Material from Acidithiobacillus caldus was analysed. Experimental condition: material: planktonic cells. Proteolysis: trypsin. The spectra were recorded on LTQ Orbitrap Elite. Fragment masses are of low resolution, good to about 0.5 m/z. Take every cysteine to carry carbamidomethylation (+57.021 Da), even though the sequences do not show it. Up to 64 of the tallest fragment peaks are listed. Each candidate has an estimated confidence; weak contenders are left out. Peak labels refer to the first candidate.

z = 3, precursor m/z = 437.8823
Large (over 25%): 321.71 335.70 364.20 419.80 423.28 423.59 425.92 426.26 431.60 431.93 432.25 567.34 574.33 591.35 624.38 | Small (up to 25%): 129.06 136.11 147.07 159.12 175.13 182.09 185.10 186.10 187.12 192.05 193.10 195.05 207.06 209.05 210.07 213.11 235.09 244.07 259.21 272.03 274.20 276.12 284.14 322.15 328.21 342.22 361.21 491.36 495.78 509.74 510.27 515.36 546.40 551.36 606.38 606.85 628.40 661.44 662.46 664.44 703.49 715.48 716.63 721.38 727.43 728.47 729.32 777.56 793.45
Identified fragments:
| m/z | ion |
|---|---|
| 147.07 | y1 +K |
| 276.12 | y2 +E |
| 567.34 | y4 +YQ |
| 624.38 | y5 +G |
| 721.38 | y6 +P |
| 361.21 | y6++ |
| 495.78 | y9++ +PDG |
| 322.15 | b3 +AHI |
| 591.35 | b6 +PDG |
| 259.21 | y2-NH3 |
| 606.38 | y5-H2O |
| 335.70 | b7-H2O++ |
| 727.43 | b8-H2O |
| 364.20 | b8-H2O++ |
| 509.74 | b10-H2O++ |
| 574.33 | b11-H2O++ |
| 431.93 | parent-H2O+++ |
| 136.11 | Y immonium |
| 728.47 | b8-H2O isotope |
Match: AHIPDGPGYQEK (confidence 99%)
Modified residues: none
Calculated mass: 1310.6255 Da
Mass error: -0.3 ppm